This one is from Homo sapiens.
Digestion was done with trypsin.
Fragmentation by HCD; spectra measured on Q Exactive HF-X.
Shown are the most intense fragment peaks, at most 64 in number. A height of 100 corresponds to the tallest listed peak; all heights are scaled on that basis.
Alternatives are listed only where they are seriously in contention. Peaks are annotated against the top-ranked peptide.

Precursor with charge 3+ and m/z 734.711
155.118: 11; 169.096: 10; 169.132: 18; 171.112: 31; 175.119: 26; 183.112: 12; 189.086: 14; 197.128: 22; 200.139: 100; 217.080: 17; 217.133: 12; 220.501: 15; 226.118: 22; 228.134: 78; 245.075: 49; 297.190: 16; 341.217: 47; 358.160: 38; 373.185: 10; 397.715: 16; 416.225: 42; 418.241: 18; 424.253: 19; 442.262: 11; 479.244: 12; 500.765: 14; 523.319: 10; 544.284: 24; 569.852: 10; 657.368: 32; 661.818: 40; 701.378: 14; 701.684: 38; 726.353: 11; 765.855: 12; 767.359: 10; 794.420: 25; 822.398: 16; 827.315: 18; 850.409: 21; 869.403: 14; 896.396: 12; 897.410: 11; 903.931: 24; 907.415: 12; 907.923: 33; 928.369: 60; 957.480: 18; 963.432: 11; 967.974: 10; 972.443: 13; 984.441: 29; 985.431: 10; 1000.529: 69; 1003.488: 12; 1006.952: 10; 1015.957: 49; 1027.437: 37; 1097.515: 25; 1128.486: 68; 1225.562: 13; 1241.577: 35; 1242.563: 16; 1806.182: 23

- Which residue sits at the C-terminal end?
  Arginine (R)

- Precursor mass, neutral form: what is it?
  That works out to 2201.111 Da: (m/z − 1.00728) × 3.

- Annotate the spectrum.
  169.132 (a2), 175.119 (y1), 197.128 (b2), 397.715 (y7(2+)), 416.225 (y4), 479.244 (y8(2+)), 544.284 (y5), 657.368 (y6), 701.684 (y18(3+)), 765.855 (y13(2+)), 794.420 (y7), 822.398 (y14(2+)), 903.931 (y15(2+)), 957.480 (y8), 967.974 (y16(2+)), 1003.488 (y17(2+))

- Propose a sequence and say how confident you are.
  VPAKYLDEDTIYHLQPSGR
Estimated confidence: 99%